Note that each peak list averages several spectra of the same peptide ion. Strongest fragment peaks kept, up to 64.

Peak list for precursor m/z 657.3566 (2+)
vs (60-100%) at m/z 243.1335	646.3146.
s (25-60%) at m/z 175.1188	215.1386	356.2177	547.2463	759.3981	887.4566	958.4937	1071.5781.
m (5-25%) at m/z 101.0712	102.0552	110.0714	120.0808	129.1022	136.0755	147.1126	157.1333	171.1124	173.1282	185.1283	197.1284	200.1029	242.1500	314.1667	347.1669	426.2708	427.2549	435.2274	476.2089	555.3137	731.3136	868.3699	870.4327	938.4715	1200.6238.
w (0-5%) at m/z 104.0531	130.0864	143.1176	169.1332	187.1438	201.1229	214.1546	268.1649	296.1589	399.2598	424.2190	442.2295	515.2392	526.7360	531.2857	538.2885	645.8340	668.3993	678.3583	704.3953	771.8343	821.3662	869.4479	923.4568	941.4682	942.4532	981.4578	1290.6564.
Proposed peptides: {"LD[+14.0157]LAQLVAEGDR": "99%"}
Elemental formula: C56H96N16O20
Matched intensity: 81%
Protein's organism: Escherichia coli
Order not shown by the fragments: G10-D11
Fragment assignments: 243.1335 b2, 646.3146 y6, 958.4937 y9, 759.3981 y7, 887.4566 y8, 547.2463 y5, 215.1386 a2, 1071.5781 y10, 356.2177 b3, 175.1188 y1, 347.1669 y3, 870.4327 y8-NH3, 476.2089 y4, 185.1283 internal LA, 101.0712 imm Q, 157.1333 internal LA-CO, 200.1029 internal AQ, 427.2549 b4, 242.1500 internal QL, 171.1124 internal VA, 555.3137 b5, 435.2274 y8-H2O^2, 102.0552 imm E, 314.1667 internal D[+14.0157]LA, 1200.6238 y11, 426.2708 internal LAQL, 869.4479 y8-H2O, 442.2295 internal D[+14.0157]LAQ, 941.4682 y9-NH3, 538.2885 b5-NH3, 668.3993 b6, 399.2598 a4, 143.1176 internal VA-CO, 214.1546 internal QL-CO

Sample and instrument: This sample is of Escherichia coli origin. Precursors were fragmented using HCD.